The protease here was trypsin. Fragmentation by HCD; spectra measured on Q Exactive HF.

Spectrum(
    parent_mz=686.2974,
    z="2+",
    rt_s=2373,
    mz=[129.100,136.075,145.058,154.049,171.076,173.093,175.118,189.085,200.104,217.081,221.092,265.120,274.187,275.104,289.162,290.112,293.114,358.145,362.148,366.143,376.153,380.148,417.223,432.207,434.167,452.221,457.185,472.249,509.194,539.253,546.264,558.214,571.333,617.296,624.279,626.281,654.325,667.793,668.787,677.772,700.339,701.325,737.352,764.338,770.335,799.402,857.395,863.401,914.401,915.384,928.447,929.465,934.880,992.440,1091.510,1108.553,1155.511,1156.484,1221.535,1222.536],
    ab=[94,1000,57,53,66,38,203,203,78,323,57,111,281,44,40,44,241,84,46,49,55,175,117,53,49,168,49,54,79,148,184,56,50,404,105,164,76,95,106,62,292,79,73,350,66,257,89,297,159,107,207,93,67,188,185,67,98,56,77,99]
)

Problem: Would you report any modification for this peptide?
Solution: Yes. Modification entry: deamidation on Q2 and oxidation on M6.

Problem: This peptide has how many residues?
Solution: The peptide is 11 residues long.

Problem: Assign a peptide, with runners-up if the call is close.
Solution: SQ(+0.98)YEVM(+15.99)AEQNR
Est. probability: 98%

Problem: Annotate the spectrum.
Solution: {"imm. Y": 136.075, "y_1": 175.118, "a_2": 189.085, "b_2": 217.081, "int Q(+0.98)Y-CO": 265.120, "y_2": 289.162, "int Q(+0.98)Y": 293.114, "int EVM(+15.99)-H2O": 358.145, "int EVM(+15.99)": 376.153, "b_3": 380.148, "y_3": 417.223, "y_7^2+": 432.207, "b_4": 509.194, "y_4": 546.264, "y_5": 617.296, "p-NH3^2+": 677.772, "y_6-CH4SO": 700.339, "y_6": 764.338, "y_7-CH4SO": 799.402, "y_7": 863.401, "y_8-CH4SO": 928.447, "y_8": 992.440, "y_9-CH4SO": 1091.510, "y_9": 1155.511}

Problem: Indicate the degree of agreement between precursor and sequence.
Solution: The expected m/z is 686.2959, making the error +2.2 ppm.

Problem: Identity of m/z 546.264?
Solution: m/z 546.264 corresponds to y_4, i.e. the last 4 residues (EQNR), charge 1+.

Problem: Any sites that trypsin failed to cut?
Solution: It has none.